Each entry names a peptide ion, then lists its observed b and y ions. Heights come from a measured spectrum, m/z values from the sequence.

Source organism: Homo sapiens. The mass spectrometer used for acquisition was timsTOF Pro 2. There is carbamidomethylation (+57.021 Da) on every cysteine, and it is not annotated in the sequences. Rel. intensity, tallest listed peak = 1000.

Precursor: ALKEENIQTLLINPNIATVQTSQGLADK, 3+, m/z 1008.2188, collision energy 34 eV
[
(262.140,381) <y2>
(313.223,464) <b3>
(333.177,510) <y3>
(463.751,371) <b8++>
(503.282,459) <y5>
(523.777,469) <y10++>
(570.817,459) <b10++>
(571.309,645) <b5>
(627.359,562) <b11++>
(631.341,392) <y6>
(666.362,345) <y13++>
(683.901,645) <b12++>
(718.373,495) <y7>
(740.922,464) <b13++>
(771.910,613) <y15++>
(798.436,72) <b7>
(819.421,356) <y8>
(828.931,381) <y16++>
(846.470,613) <b15++>
(885.473,1000) <y17++>
(903.012,526) <b16++>
(926.494,443) <b8>
(938.531,660) <b17++>
(942.015,46) <y18++>
(947.479,443) <y9>
(989.054,407) <b18++>
(998.557,820) <y19++>
(1027.542,155) <b9>
(1038.589,469) <b19++>
(1046.548,253) <y10>
(1102.618,180) <b20++>
(1140.626,263) <b10>
(1147.595,583) <y11>
(1153.142,583) <b21++>
(1218.632,500) <y12>
(1253.710,268) <b11>
(1260.687,283) <b23++>
(1289.198,273) <b24++>
(1331.717,144) <y13>
(1345.740,211) <b25++>
(1366.794,299) <b12>
(1381.258,294) <b26++>
(1480.837,464) <b13>
(1542.812,289) <y15>
(1656.855,227) <y16>
]

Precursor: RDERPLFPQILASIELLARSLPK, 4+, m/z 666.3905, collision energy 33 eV
[
(244.166,596) <y2>
(444.282,584) <y4>
(449.298,572) <y8++>
(513.819,470) <y9++>
(570.301,964) <b9++>
(570.361,524) <y10++>
(600.383,440) <y5>
(626.844,289) <b10++>
(671.420,392) <y6>
(683.385,717) <b11++>
(718.904,482) <b12++>
(762.420,1000) <b13++>
(767.416,289) <b6>
(784.504,904) <y7>
(818.962,536) <b14++>
(875.035,277) <y16++>
(883.483,976) <b15++>
(897.588,494) <y8>
(940.025,614) <b16++>
(1026.631,120) <y9>
(1226.747,205) <y11>
(1252.680,422) <b10>
(1297.784,217) <y12>
]

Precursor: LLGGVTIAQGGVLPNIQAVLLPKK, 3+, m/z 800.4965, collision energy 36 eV
[
(227.175,150) <b2>
(284.197,161) <b3>
(341.218,385) <b4>
(372.261,837) <y3>
(440.287,460) <b5>
(485.345,163) <y4>
(505.342,169) <y9++>
(541.334,333) <b6>
(598.429,422) <y5>
(610.890,949) <y11++>
(654.419,252) <b7>
(667.432,303) <y12++>
(697.497,214) <y6>
(716.966,267) <y13++>
(725.456,394) <b8>
(745.477,259) <y14++>
(768.534,424) <y7>
(773.988,316) <y15++>
(838.017,394) <y16++>
(853.514,307) <b9>
(873.535,919) <y17++>
(896.593,186) <y8>
(910.536,195) <b10>
(930.077,572) <y18++>
(967.557,110) <b11>
(980.601,1000) <y19++>
(1009.677,180) <y9>
(1030.135,322) <y20++>
(1058.646,263) <y21++>
(1066.625,324) <b12>
(1087.157,801) <y22++>
(1123.720,146) <y10>
(1143.699,377) <y23++>
(1179.710,636) <b13>
(1220.772,598) <y11>
(1333.857,44) <y12>
(1390.805,42) <b15>
(1489.946,19) <y14>
(1503.889,140) <b16>
(1546.968,81) <y15>
(1675.026,23) <y16>
]

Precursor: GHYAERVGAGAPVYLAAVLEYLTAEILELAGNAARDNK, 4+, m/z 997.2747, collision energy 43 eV
[
(261.156,256) <y2>
(583.789,253) <b12++>
(674.358,203) <y6>
(692.881,276) <y13++>
(714.855,279) <b14++>
(788.401,212) <y7>
(792.921,234) <y15++>
(806.915,237) <b16++>
(843.444,1000) <y16++>
(845.422,178) <y8>
(891.968,228) <b18++>
(899.987,234) <y17++>
(981.518,198) <y18++>
(998.480,256) <b10>
(1013.031,145) <b20++>
(1029.544,334) <y10>
(1046.039,301) <y19++>
(1094.563,148) <b21++>
(1102.582,476) <y20++>
(1152.116,468) <y21++>
(1187.634,220) <y22++>
(1201.629,156) <b23++>
(1223.153,304) <y23++>
(1271.670,279) <y12>
(1361.227,139) <y25++>
(1513.797,184) <y14>
(1584.834,64) <y15>
]